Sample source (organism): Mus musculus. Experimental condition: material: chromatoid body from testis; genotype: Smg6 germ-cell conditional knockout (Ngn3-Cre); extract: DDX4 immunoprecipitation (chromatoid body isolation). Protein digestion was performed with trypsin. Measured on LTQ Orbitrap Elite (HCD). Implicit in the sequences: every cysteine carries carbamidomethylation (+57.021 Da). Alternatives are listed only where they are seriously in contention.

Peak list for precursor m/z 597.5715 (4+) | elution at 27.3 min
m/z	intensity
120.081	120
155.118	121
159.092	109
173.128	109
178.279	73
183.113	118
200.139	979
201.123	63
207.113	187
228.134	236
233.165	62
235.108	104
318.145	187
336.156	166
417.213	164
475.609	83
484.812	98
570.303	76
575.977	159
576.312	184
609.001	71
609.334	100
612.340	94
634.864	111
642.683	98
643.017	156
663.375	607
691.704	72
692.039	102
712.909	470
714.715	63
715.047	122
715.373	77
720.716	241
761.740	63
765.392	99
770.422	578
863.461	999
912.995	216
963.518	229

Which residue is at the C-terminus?
Arginine (R)

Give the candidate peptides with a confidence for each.
NISFTVWDVGGQDKIRPLWR (very high, 99%)

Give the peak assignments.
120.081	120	immonium F
155.118	121	unassigned
159.092	109	immonium W
173.128	109	internal IS-CO
178.279	73	unassigned
183.113	118	internal IS-H2O
200.139	979	a2
201.123	63	internal IS
207.113	187	internal SF-CO
228.134	236	b2
233.165	62	unassigned
235.108	104	internal SF
318.145	187	internal SFT-H2O
336.156	166	internal SFT
417.213	164	unassigned
475.609	83	y12+++
484.812	98	y7++
570.303	76	unassigned
575.977	159	y14+++
576.312	184	y14+++ isotope
609.001	71	y15+++
609.334	100	y15+++ isotope
612.340	94	unassigned
634.864	111	y10++
642.683	98	y16+++
643.017	156	y16+++ isotope
663.375	607	y11++
691.704	72	y17+++
692.039	102	y17+++ isotope
712.909	470	y12++
714.715	63	unassigned
715.047	122	unassigned
715.373	77	unassigned
720.716	241	y18+++
761.740	63	unassigned
765.392	99	unassigned
770.422	578	y13++
863.461	999	y14++
912.995	216	y15++
963.518	229	y16++

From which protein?
ADP-ribosylation factor 1 (Arf1, P84078), residues 60 to 79 (shared; other genes: 2).